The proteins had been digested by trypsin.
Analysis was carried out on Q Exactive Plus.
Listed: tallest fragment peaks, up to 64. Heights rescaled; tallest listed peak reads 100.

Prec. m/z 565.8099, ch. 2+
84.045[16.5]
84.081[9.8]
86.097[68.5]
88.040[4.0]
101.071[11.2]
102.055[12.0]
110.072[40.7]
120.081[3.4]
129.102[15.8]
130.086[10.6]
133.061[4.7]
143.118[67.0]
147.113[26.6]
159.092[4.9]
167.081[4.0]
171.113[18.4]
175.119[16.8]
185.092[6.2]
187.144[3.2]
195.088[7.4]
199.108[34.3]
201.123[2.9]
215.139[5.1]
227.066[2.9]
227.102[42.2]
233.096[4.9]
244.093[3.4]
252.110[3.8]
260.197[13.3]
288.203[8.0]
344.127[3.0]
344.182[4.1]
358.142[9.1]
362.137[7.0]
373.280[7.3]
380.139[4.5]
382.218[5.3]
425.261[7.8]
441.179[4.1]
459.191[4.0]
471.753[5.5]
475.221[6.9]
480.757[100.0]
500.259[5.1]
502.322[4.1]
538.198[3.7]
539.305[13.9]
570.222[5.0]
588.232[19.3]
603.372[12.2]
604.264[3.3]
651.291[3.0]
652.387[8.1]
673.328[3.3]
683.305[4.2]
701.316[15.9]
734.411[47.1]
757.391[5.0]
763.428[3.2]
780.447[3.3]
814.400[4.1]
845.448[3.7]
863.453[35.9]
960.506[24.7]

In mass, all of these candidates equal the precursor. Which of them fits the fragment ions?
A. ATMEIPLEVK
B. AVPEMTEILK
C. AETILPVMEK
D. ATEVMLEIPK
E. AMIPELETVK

Answer B: AVPEMTEILK. b and y ion matches: 1 for A, 10 for B, 1 for C, 1 for D and 1 for E.

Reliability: 0.99
Annotation:
84.045 immonium E-H2O
84.081 immonium K-NH3
86.097 immonium L/I
102.055 immonium E
129.102 y1-H2O
130.086 y1-NH3
143.118 a2
147.113 y1
171.113 b2
199.108 int PE-CO
227.102 int PE
233.096 int MT
260.197 y2
344.127 int EMT-H2O
344.182 int TEI
358.142 int PEM
362.137 int EMT
373.280 y3
459.191 int PEMT
471.753 y8-H2O²⁺
475.221 int MTEI
480.757 y8²⁺
502.322 y4
588.232 int PEMTE
603.372 y5
701.316 int PEMTEI
734.411 y6
845.448 y7-H2O
863.453 y7
960.506 y8